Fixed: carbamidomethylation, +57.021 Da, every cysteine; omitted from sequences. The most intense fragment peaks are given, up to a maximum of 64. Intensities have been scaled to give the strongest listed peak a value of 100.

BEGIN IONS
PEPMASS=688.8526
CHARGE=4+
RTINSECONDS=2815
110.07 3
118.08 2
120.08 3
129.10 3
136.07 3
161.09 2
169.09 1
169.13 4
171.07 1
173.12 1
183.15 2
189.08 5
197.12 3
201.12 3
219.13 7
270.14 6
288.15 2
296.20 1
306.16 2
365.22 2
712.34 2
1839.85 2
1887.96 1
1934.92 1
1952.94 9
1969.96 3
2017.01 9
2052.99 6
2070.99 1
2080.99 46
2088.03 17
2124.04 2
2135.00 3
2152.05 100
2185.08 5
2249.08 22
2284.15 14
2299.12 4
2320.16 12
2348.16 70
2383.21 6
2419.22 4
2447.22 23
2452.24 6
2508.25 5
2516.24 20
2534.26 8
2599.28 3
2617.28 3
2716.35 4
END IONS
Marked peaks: 110.07 is imm H | 120.08 is imm F | 201.12 is y2-18 | 219.13 is y2 | 288.15 is y3-18 | 296.20 is internal PVV | 306.16 is y3 | 1839.85 is b15 | 1934.92 is b16-18 | 1952.94 is b16 | 2017.01 is b17-64 | 2052.99 is a17 | 2080.99 is b17 | 2088.03 is b18-64 | 2124.04 is a18 | 2135.00 is b18-17 | 2152.05 is b18 | 2185.08 is b19-64 | 2249.08 is b19 | 2284.15 is b20-64 | 2320.16 is a20 | 2348.16 is b20 | 2383.21 is b21-64 | 2419.22 is a21 | 2447.22 is b21 | 2516.24 is b22-18 | 2534.26 is b22 | 2617.28 is b23-18
Top candidate: [+42.0106]-M[+15.9949]DFSRRSFHRSLSSSLQAPVVSTV 90%
Molecular formula: C118H190N36O38S
Calculated monoisotopic mass: 2751.3762 Da
Precursor error: +1.8 ppm
Matched intensity: 86%
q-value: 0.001
From protein: Keratin, type I cytoskeletal 20 (KRT20, P35900)
Location: 1-24
Organism: Homo sapiens
Neutral mass: 2751.381 Da

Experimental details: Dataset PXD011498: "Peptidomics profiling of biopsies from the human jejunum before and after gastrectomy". The analysed material came from Homo sapiens. Conditions of this sample: material: jejunum biopsy tissue; extract: peptides, guanidine HCl homogenate, acetonitrile precipitation, HLB solid phase extraction, reduced and alkylated. Data were acquired on peptides that had not been treated with a protease. Spectrometer: Q Exactive.